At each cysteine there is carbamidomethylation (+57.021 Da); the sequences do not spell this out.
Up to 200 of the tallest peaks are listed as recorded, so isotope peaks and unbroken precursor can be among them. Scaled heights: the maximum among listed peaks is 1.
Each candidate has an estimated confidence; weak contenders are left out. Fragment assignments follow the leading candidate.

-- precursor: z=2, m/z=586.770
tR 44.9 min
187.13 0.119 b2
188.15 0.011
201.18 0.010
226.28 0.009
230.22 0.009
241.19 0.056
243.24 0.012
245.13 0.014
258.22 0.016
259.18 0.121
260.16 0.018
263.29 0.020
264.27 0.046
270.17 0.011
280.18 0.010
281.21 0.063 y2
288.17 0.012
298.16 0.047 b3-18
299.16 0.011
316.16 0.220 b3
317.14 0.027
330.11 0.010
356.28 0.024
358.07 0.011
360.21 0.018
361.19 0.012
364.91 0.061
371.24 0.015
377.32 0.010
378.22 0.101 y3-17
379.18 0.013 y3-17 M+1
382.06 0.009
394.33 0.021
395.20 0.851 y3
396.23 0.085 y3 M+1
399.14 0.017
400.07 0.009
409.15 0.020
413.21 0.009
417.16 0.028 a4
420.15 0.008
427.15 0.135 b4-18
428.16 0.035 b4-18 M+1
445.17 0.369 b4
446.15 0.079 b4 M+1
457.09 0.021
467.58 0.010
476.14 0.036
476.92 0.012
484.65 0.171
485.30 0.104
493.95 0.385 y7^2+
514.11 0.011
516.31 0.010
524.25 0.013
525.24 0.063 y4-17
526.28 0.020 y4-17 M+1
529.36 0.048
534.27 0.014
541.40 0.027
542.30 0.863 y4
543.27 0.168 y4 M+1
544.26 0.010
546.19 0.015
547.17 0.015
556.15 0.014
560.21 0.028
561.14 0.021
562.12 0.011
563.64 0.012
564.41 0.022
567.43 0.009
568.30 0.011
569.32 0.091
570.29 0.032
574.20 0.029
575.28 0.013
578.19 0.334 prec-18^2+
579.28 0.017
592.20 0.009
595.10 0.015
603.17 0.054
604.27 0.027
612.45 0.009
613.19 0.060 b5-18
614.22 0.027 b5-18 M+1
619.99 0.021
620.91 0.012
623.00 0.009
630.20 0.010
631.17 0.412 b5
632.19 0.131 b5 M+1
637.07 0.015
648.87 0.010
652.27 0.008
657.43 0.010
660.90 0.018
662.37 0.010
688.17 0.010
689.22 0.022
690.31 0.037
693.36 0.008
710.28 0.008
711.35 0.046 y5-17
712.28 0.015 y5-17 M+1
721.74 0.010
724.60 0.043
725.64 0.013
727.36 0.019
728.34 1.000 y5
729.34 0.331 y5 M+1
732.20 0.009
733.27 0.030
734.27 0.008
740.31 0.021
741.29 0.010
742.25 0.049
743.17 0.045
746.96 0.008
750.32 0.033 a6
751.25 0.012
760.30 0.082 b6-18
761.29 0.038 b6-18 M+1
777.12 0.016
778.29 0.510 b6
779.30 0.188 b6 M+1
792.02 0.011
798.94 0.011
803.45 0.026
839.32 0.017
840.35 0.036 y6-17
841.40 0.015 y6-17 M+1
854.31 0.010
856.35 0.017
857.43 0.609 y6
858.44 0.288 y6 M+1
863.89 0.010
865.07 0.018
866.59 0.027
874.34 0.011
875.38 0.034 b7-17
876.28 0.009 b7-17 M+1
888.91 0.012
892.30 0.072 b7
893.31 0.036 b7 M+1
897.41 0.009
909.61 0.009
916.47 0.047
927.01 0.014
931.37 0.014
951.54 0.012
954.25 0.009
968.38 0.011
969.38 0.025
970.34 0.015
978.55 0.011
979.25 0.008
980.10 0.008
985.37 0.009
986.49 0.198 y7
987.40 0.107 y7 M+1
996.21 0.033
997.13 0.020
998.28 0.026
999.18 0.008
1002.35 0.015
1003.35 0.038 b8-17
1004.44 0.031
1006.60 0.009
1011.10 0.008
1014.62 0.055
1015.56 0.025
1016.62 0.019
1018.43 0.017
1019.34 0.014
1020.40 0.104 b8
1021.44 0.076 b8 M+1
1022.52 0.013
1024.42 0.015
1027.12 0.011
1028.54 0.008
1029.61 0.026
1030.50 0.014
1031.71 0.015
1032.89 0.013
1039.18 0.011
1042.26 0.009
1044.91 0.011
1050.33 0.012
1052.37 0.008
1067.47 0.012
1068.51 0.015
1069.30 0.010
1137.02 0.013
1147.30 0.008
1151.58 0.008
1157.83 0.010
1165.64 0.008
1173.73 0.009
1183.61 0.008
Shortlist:
  DAEEWFNQK(+6.02) (confident, 99%)
Modified residues: a heavy SILAC label on K9 | Chemical formula: C46[13C]6H71N13O18 | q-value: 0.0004 | Protein match: Keratin, type I cytoskeletal 10 (Krt10, P02535) | Protein positions: 333-341 | Observed mass: 1171.525 Da | Stretches of unproven order: D1-A2

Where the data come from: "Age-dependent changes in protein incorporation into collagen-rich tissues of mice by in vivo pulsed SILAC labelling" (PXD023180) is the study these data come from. The specimen is from Mus musculus. The sample: treatment: pulsed SILAC heavy lysine diet. enzyme=trypsin. Fragmentation = CID. Expect fragment mass errors of up to 0.5 m/z.